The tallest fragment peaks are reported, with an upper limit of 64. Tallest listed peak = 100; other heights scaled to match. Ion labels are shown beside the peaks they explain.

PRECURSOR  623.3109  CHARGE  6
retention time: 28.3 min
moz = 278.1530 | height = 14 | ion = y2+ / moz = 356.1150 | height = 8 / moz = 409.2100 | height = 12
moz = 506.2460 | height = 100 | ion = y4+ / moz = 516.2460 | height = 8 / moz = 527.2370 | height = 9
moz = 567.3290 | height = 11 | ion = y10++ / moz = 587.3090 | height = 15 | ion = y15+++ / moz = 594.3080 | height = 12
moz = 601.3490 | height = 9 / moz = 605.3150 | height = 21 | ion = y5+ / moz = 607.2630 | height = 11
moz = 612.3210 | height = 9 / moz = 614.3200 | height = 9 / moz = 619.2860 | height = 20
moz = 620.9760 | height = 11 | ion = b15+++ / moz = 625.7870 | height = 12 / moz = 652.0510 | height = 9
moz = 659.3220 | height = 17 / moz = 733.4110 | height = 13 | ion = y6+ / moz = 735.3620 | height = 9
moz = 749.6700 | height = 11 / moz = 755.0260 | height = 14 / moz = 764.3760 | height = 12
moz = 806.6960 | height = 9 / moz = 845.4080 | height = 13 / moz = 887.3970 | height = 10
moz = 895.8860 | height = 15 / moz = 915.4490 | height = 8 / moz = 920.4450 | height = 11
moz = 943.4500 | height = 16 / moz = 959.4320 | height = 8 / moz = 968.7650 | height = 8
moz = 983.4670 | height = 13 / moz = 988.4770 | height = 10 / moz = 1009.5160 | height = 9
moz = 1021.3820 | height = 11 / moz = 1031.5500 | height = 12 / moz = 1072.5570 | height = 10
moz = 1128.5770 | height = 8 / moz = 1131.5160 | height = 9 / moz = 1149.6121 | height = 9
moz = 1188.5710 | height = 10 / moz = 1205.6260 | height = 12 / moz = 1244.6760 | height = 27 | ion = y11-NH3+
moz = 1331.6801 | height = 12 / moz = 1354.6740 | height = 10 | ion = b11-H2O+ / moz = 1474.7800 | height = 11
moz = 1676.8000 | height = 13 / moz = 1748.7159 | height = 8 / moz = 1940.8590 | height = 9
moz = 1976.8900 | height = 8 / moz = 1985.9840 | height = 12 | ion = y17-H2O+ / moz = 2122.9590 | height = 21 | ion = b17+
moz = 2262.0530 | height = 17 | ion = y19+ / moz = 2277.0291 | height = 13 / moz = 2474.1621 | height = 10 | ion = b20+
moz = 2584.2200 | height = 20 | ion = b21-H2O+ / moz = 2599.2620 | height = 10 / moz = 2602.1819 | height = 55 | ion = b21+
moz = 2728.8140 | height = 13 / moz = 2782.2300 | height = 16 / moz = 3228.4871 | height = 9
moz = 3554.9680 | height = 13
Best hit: GKWERPFEVKDTEEEDFHVDQVTTVKVPMMK
Estimated confidence: 90%
Modified residues: none
Formula: C166H256N42O52S2
Precursor mass error: +2.6 ppm
Share of listed intensity explained: 40%
Bond coverage: 10 of 30
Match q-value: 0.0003
Observed mass: 3733.822 Da
Order not shown by the fragments: G1-T12, H18-D20, V22-V25, P28-M29, M30-K31

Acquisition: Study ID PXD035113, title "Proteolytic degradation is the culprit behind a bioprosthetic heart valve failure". The sample was taken from Homo sapiens. Cleavage enzyme: trypsin. The instrument was maXis.